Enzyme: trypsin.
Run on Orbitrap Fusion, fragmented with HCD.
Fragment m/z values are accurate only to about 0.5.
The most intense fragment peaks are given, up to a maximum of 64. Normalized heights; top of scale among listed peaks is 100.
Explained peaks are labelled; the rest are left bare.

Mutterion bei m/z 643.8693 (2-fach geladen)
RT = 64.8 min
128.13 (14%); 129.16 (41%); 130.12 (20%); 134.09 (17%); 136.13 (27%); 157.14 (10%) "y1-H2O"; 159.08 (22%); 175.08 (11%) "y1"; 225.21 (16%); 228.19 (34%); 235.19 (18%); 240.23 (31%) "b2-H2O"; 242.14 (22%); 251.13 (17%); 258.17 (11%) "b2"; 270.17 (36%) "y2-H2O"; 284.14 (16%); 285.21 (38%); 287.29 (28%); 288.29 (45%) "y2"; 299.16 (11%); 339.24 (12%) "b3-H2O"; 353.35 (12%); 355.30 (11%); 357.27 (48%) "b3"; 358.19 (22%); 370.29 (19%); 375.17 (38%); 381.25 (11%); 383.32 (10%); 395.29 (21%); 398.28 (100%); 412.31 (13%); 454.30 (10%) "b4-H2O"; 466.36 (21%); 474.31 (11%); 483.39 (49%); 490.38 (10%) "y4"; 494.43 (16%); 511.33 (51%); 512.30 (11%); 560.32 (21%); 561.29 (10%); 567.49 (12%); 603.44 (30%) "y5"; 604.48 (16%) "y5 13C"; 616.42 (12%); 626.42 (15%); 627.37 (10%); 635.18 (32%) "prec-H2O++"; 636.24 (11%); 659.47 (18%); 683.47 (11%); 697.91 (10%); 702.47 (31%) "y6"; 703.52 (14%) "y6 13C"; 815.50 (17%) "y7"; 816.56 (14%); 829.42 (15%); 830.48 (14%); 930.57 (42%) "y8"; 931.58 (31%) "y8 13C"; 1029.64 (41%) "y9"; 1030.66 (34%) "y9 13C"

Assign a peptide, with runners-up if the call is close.
EKVDLVISDLR
Chance of being right: 99%

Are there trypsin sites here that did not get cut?
The number of missed sites is 1: after K2.

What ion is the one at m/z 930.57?
m/z 930.57 corresponds to y8, i.e. the last 8 residues (DLVISDLR), charge 1+.

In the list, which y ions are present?
y1, y2, y4, y5, y6, y7, y8 and y9.

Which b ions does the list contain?
b2 and b3.